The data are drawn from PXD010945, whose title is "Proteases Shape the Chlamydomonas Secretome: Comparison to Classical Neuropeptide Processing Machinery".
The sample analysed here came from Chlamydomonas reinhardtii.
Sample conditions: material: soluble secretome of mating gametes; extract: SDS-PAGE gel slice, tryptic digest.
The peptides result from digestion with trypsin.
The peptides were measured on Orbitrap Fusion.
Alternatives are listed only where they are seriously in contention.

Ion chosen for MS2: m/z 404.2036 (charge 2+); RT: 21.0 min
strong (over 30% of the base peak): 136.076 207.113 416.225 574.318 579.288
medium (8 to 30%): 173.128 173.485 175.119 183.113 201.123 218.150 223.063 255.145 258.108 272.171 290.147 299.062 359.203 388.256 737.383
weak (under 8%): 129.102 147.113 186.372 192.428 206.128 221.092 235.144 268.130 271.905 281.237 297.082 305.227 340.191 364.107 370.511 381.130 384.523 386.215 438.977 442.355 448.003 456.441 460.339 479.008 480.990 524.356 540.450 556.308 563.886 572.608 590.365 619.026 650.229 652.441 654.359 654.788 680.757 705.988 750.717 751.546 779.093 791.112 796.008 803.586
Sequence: EVYGSPR (0.98)
PTMs: none
Elemental formula: C35H54N10O12
Calculated mass: 806.3923 Da
Error: +0.5 ppm
Intensity explained: 35%
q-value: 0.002
Source protein: Uncharacterized protein (CHLRE_16g665200v5, A8JF88)
Location: 395-401
Organism: Chlamydomonas reinhardtii
Neutral mass: 806.393 Da
Assigned peaks:
175.119: y1
272.171: y2
359.203: y3
416.225: y4
579.288: y5
290.147: y5^2+
255.145: y2-17
201.123: a2
136.076: immonium Y